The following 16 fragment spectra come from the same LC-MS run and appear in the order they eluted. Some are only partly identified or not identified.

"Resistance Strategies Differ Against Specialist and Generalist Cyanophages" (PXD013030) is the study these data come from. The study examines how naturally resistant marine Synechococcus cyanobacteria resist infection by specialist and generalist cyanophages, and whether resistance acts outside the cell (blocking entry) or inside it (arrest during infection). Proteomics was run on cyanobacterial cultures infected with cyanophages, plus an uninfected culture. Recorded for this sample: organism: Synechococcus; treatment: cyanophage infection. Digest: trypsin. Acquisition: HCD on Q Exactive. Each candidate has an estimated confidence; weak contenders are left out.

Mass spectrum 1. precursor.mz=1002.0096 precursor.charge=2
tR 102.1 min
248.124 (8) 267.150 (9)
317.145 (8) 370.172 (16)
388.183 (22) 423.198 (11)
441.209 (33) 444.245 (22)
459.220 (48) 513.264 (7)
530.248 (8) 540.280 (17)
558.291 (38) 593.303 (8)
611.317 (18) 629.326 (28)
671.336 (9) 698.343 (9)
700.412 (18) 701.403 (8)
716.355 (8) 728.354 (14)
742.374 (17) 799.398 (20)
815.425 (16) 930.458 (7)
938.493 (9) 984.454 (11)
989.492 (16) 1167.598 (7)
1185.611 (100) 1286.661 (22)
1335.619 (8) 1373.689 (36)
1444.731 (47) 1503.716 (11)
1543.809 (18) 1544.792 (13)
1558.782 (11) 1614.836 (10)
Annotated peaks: 248.124 y3+, 317.145 b4+, 370.172 b5-H2O+, 388.183 b5+, 441.209 b6-H2O+, 444.245 y5+, 459.220 b6+, 540.280 b7-H2O+, 558.291 b7+, 593.303 y13++, 611.317 b8-H2O+, 629.326 b8+, 698.343 b9-H2O+, 716.355 b9+, 799.398 b10-H2O+, 815.425 y9+, 989.492 y11+, 1167.598 y13-H2O+, 1185.611 y13+, 1286.661 y14+, 1373.689 y15+, 1444.731 y16+, 1543.809 y17+, 1558.782 b18+, 1614.836 y18+
Leading candidate: SSAAAAVASTPVSSN[+0.9840]GKAPVTAG with an M+1 precursor
Chance of being right: 0.90

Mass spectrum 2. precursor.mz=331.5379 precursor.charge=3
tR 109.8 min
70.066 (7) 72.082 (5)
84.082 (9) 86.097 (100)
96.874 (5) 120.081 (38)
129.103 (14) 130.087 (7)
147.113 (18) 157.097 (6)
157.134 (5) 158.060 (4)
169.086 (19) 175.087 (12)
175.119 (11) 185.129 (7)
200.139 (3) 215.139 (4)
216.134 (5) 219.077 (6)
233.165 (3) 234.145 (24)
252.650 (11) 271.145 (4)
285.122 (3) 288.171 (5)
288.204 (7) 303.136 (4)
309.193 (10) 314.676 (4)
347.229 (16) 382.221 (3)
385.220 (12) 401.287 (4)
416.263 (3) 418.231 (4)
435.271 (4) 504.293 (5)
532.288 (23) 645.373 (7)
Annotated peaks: 84.082 Imm-K-NH3, 86.097 Imm-L/I, 120.081 Imm-F, 129.103 y1-H2O+, 130.087 y1-NH3+, 147.113 y1+, 216.134 y2-H2O+, 234.145 y2+, 314.676 b5-NH3++, 347.229 y3+, 385.220 b3+, 504.293 a4+, 532.288 b4+, 645.373 b5+
Leading candidate: LRDFLISK with an M+1 precursor
Chance of being right: 0.99

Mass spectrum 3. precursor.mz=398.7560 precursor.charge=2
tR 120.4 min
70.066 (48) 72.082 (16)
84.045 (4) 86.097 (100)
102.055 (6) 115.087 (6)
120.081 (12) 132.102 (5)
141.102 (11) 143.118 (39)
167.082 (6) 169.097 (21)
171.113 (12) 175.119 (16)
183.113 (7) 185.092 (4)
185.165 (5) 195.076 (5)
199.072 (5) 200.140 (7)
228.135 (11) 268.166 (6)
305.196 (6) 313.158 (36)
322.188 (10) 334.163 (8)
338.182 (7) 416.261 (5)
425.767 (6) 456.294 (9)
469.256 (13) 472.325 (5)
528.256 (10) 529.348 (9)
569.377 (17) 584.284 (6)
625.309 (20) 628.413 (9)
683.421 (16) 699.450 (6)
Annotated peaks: 70.066 Imm-P, 72.082 Imm-V, 86.097 Imm-L/I, 141.102 a2+, 143.118 int AV-CO, 169.097 b2+, 171.113 int AV, 175.119 y1+, 268.166 b3+, 416.261 y4+, 529.348 y5+, 628.413 y6+, 699.450 y7+
Leading candidate: PAVLALGR
Chance of being right: 0.98

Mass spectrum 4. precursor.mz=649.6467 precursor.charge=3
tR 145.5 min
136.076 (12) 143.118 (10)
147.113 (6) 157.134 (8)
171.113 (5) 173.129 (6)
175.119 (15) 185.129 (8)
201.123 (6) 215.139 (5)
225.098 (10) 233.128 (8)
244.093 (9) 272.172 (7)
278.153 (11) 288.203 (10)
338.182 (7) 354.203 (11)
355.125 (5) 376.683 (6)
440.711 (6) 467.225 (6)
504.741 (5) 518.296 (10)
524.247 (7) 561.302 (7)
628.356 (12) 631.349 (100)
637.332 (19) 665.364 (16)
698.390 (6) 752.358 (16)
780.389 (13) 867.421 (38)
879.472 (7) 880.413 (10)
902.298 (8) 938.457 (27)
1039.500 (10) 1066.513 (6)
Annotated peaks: 143.118 int GL-CO, 171.113 int GL, 175.119 y1+, 225.098 b2+, 244.093 int DQ, 288.203 y2+, 338.182 b3+, 376.683 b7++, 440.711 b8++, 467.225 b4+, 504.741 b9++, 518.296 y4+, 524.247 b5+, 637.332 b6+, 665.364 y5+, 752.358 b7+, 780.389 y6+, 867.421 y7+, 880.413 b8+, 938.457 y8+, 1066.513 y9+
Leading candidate: SHLEGLDQQASDFTELR with an M+1 precursor
Chance of being right: 0.99

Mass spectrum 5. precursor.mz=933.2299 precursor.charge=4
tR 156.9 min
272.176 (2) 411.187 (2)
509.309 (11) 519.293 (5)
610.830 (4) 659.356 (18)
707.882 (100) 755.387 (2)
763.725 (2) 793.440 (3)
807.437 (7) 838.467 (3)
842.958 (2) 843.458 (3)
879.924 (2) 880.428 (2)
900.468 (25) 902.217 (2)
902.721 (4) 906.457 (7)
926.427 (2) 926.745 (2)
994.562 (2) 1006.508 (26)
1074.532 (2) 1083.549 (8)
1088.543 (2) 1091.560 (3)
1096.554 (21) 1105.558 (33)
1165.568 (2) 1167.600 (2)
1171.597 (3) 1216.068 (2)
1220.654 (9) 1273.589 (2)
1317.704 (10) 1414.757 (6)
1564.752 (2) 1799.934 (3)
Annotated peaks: no ion series assigned
Leading candidate: no peptide assigned

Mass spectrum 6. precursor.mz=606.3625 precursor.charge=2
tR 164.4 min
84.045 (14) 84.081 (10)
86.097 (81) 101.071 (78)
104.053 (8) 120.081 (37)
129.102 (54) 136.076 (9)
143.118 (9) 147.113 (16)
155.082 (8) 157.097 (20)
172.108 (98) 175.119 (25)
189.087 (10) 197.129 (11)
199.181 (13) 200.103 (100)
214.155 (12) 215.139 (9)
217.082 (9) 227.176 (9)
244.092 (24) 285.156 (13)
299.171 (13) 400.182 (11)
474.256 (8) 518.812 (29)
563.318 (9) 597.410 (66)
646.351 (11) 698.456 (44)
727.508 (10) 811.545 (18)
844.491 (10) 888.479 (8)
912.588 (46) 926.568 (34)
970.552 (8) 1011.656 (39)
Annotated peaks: 84.045 Imm-Q-NH3, 86.097 Imm-L/I, 101.071 Imm-Q, 129.102 a2+, 157.097 b2+, 175.119 y1+, 285.156 b3+, 400.182 b4+, 518.812 y9-H2O++, 597.410 y5+, 698.456 y6+, 811.545 y7+, 926.568 y8+
Leading candidate: GVQDLTPVLLR with an M+1 precursor
Chance of being right: 0.99

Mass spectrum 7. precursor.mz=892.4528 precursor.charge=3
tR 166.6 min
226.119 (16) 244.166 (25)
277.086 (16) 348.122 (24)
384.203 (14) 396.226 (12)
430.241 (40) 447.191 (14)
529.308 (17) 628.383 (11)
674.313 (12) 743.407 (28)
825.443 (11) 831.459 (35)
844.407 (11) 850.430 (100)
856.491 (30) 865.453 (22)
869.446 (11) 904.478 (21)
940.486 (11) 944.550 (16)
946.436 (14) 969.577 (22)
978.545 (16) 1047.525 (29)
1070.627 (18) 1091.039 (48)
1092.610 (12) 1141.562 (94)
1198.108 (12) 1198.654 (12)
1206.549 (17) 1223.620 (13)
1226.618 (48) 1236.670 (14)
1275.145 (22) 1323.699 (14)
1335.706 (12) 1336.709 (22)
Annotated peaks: 384.203 b3+, 430.241 y4+, 529.308 y5+, 628.383 y6+, 743.407 y7+, 856.491 y8+, 869.446 b8+, 940.486 b9+, 969.577 y9+, 1070.627 y10+
Leading candidate: VFHPTSSLATAC[+57.0215]GM[+15.9949]QTLIDVVGPTR with an M+1 precursor
Chance of being right: 0.90

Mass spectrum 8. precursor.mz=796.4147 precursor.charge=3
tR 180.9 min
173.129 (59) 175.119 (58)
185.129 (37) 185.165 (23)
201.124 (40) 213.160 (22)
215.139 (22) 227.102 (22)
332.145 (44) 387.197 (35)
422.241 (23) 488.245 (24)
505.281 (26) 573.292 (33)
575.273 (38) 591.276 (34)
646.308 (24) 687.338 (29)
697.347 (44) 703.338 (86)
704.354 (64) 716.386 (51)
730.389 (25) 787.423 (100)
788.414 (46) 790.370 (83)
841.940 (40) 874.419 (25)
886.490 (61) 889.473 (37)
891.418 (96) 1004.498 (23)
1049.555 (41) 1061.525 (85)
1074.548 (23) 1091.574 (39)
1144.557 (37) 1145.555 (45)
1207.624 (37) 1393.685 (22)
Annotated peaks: 173.129 int VT-CO, 175.119 y1+, 201.124 int VT, 215.139 a2+, 387.197 y3+, 422.241 int PAGPV, 488.245 y4+, 575.273 y5+, 591.276 b5+, 646.308 y6+, 687.338 b6-NH3+, 703.338 y7+, 704.354 b6+, 790.370 y8+, 841.940 y18++, 889.473 y19-H2O++, 891.418 y9+, 1004.498 y10+, 1061.525 y11+
Leading candidate: LESNFLPAGPVTVGITSGASTPDR with an M+1 precursor
Chance of being right: 0.99

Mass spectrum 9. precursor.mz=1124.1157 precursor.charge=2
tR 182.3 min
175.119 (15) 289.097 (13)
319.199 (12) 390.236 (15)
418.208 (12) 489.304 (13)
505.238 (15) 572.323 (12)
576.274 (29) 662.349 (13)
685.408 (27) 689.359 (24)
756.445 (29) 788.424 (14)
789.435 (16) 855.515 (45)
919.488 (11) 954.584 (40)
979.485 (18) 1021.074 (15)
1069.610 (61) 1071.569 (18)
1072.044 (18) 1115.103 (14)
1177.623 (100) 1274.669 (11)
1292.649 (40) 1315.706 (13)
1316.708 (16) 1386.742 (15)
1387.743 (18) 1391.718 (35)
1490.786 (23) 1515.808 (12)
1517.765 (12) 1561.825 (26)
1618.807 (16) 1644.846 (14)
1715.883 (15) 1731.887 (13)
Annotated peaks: 319.199 y3+, 390.236 y4+, 489.304 y5+, 572.323 b5+, 685.408 b6+, 756.445 b7+, 855.515 b8+, 919.488 y9-NH3+, 954.584 b9+, 1069.610 b10+, 1115.103 precursor-NH3++, 1177.623 y12+, 1292.649 y13+, 1391.718 y14+, 1490.786 y15+, 1561.825 y16+
Leading candidate: KMLAQLAVVDPGSFSNVVATAK with an M+1 precursor
Chance of being right: 0.90

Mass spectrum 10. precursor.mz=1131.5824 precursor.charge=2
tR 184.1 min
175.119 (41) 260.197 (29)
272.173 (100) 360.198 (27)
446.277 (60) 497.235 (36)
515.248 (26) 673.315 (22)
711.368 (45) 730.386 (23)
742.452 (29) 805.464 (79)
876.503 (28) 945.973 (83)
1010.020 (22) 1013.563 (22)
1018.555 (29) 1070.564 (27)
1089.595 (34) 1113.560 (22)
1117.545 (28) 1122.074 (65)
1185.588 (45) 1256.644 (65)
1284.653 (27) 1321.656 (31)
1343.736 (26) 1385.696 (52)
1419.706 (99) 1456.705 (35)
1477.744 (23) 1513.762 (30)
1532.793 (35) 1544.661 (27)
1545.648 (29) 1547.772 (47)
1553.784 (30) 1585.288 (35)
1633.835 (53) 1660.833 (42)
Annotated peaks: 260.197 y2+, 446.277 y3+, 497.235 b6-H2O+, 515.248 b6+, 711.368 b8-H2O+, 805.464 y6+, 876.503 y7+, 1010.020 y19++, 1013.563 y8+, 1122.074 precursor-H2O++, 1256.644 y11+, 1419.706 y12+, 1456.705 b15+, 1532.793 y13+, 1553.784 b16+, 1633.835 y14+
Leading candidate: ELSGAGLTIYGGEHAPYVWIK with an M+1 precursor
Chance of being right: 0.99

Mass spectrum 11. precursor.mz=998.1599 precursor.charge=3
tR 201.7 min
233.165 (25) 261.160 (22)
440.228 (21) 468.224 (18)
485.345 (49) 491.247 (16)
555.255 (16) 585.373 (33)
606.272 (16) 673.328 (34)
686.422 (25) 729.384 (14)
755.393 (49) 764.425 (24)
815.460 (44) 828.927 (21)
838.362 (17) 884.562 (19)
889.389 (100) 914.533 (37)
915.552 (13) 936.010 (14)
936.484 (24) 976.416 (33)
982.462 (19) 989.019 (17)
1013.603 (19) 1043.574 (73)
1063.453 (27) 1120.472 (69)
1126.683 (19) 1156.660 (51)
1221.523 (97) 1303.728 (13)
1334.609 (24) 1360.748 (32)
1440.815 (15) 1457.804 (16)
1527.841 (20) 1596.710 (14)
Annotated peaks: 233.165 int FI-CO, 261.160 int FI, 491.247 y4+, 606.272 y5+, 729.384 b6+, 755.393 b13++, 828.927 b14++, 889.389 y8+, 976.416 y9+, 1063.453 y10+, 1120.472 y11+, 1221.523 y12+, 1334.609 y13+, 1596.710 y15+
Leading candidate: LGPWM[+15.9949]KPIIDNIDFITGSSPGEDSEQK with an M+2 precursor
Chance of being right: 0.55
Other possibilities: LGPW[+15.9949]MKPIIDNIDFITGSSPGEDSEQK with an M+2 precursor, probability 0.30
The fragments leave the site open.

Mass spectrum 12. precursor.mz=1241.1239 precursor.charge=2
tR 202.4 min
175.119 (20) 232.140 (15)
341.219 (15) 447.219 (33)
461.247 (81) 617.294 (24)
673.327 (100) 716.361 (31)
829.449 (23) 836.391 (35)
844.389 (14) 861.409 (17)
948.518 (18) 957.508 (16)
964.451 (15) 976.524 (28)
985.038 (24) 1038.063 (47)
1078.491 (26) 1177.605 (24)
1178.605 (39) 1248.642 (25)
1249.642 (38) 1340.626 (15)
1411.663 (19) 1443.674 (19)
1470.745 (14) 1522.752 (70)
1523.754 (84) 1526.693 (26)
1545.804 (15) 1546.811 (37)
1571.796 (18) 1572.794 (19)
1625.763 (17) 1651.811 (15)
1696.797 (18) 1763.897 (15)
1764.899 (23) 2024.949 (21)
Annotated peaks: 175.119 y1+, 716.361 y13-NH3++, 1177.605 y10+, 1178.605 y10+ isotope, 1248.642 y11+, 1249.642 y11+ isotope, 1545.804 y14+, 1546.811 y14+ isotope
Leading candidate: ELLSDSSSNPTVAPQLMVAFSER with an M+3 precursor
Chance of being right: 0.55

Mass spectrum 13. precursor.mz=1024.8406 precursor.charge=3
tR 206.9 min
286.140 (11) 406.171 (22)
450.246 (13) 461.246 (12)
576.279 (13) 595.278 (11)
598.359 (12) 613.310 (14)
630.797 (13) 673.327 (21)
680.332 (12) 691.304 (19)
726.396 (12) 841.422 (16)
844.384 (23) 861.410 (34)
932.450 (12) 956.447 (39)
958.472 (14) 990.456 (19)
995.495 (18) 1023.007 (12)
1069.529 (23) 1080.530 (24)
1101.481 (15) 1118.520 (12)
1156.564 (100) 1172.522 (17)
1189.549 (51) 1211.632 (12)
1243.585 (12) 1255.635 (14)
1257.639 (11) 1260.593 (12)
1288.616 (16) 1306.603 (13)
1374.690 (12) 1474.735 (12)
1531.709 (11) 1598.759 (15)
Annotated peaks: 286.140 int DAV, 450.246 y4+, 598.359 b6+, 613.310 y5+, 726.396 y6+, 841.422 y7+, 956.447 y8+, 958.472 b18++, 1069.529 y9+, 1156.564 y10+, 1211.632 b12+, 1255.635 y11+, 1374.690 b13+, 1598.759 y14+
Leading candidate: IKADAVGLQAEDYVNDNVSIDDLYAGFR with an M+1 precursor
Chance of being right: 0.90

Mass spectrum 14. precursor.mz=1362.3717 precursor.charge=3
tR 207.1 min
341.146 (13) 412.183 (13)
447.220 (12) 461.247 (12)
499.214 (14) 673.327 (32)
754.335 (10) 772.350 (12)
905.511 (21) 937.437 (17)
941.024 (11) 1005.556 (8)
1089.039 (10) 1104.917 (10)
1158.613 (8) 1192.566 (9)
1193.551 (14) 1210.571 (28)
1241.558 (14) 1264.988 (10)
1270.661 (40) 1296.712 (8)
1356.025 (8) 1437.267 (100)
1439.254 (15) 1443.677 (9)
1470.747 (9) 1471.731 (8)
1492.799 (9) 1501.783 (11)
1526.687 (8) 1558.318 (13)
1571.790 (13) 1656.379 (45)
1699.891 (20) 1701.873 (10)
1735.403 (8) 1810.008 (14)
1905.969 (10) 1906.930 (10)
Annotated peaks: 341.146 int PNE, 412.183 int PNEA, 499.214 int PNEAS, 754.335 b8-H2O+, 772.350 b8+, 905.511 y16++, 941.024 y17++, 1005.556 y18++, 1158.613 y10+, 1192.566 b12-H2O+, 1193.551 b12-NH3+, 1210.571 b12+, 1270.661 y35+++, 1356.025 precursor-NH3+++, 1437.267 y26++, 1558.318 y28++, 1656.379 y30++, 1699.891 y31++, 1735.403 y32++, 1810.008 y16+
Leading candidate: SSVPNEASPVNQPPEQIAEVEAPVVEVKDQVAEQVTLR with an M+2 precursor
Chance of being right: 0.60

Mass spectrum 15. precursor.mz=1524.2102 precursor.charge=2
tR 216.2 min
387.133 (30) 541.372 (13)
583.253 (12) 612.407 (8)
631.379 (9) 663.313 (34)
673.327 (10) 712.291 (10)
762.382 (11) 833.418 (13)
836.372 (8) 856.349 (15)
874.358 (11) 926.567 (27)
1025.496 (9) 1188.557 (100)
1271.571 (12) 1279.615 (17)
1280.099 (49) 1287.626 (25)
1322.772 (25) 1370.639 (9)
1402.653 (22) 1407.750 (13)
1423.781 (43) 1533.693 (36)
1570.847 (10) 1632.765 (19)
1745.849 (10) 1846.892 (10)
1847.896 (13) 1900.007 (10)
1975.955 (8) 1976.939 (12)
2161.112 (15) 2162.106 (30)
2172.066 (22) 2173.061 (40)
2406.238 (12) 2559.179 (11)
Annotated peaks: 387.133 int PC[+57.0215]E, 583.253 int PC[+57.0215]EPV, 663.313 y6+, 762.382 y7+, 833.418 y8+, 856.349 b8-H2O+, 874.358 b8+, 1188.557 y11+, 1287.626 y12+, 1402.653 y13+, 1533.693 y14+, 1632.765 y15+, 1745.849 y16+, 1846.892 y17+, 1847.896 y17+ isotope, 2172.066 y20+, 2173.061 y20+ isotope
Leading candidate: TIDGTPC[+57.0215]EPVETLVMDVPEEAVGGC[+57.0215]IEK with an M+2 precursor
Chance of being right: 0.90

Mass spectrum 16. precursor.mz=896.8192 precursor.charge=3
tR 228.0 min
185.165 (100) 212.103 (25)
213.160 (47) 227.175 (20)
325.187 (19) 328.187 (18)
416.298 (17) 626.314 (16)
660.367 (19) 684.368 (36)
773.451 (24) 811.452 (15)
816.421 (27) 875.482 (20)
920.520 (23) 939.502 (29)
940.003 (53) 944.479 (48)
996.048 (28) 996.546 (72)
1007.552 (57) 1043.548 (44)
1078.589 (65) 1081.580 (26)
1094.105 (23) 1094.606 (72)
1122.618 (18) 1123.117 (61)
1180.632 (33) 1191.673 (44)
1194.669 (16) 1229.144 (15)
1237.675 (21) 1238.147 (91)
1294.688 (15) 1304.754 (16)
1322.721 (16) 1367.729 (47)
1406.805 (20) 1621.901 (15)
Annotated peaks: 185.165 a2+, 213.160 b2+, 328.187 b3+, 416.298 y3+, 660.367 y5+, 773.451 y6+, 920.520 y7+, 939.502 y16++, 940.003 y16++ isotope, 996.048 y17++, 996.546 y17++ isotope, 1007.552 y8+, 1078.589 y9+, 1094.105 y19++, 1094.606 y19++ isotope, 1122.618 y20++, 1123.117 y20++ isotope, 1191.673 y10+, 1304.754 y11+
Leading candidate: VLDDGPVLEQSQTLLASFLEDIKR with an M+2 precursor
Chance of being right: 0.80
Other possibilities: VLDDGPVLEQSQ[+0.9840]TLLASFLEDIKR with an M+1 precursor, probability 0.20
The 1 Da shift has two readings: isotope or deamidation.